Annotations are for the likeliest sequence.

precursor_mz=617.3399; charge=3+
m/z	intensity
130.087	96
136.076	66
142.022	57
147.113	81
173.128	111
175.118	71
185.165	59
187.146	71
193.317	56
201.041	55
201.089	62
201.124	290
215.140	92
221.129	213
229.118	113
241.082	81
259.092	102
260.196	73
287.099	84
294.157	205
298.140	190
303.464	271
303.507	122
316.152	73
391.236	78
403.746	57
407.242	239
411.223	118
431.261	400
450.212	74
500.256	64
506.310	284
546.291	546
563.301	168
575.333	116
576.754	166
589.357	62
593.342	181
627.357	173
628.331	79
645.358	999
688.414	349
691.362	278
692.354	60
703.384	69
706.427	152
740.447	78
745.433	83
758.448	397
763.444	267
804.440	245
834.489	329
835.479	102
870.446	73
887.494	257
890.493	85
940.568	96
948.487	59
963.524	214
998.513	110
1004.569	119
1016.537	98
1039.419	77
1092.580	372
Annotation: 147.113: y1 +K; 260.196: y2 +L; 431.261: y4 +GN; 546.291: y5 +D; 645.358: y6 +V; 758.448: y7 +I; 887.494: y8 +E; 1016.537: y9 +E; 294.157: b3 +GVH; 407.242: b4 +L; 506.310: b5 +V; 593.342: b6 +S; 706.427: b7 +I; 763.444: b8 +G; 834.489: b9 +A; 963.524: b10 +E; 1092.580: b11 +E; 130.087: y1-NH3; 627.357: y6-H2O; 628.331: y6-NH3; 870.446: y8-NH3; 998.513: y9-H2O; 500.256: y9-NH3++; 575.333: b6-H2O; 688.414: b7-H2O; 745.433: b8-H2O; 173.128: int(SI-CO); 201.089: int(AE); 201.124: int(SI); 241.082: int(EE-H2O); 259.092: int(EE); 287.099: int(DGN)
Best match: GVHLVSIGAEEIVDGNLK
ID confidence: very high, 99%
Chemical formula: C81H136N22O27
Monoisotopic mass: 1848.9945 Da
Cleavages seen: 14 of 17
Protein: Alpha-actinin, sarcomeric (Actn, P18091)
Precursor neutral mass: 1848.998 Da
Order taken from the database: G1-H3, G15-N16

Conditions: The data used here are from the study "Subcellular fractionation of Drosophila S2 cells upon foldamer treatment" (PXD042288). Species of origin: Drosophila melanogaster. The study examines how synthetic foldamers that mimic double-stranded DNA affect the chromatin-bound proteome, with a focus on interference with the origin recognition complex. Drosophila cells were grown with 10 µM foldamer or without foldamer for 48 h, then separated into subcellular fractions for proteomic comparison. The sample: material: cultured cells; medium: Schneider's Drosophila medium; time: 48 h. Peptides were produced with trypsin as the protease. The instrument was Q Exactive HF, and the fragmentation method was HCD.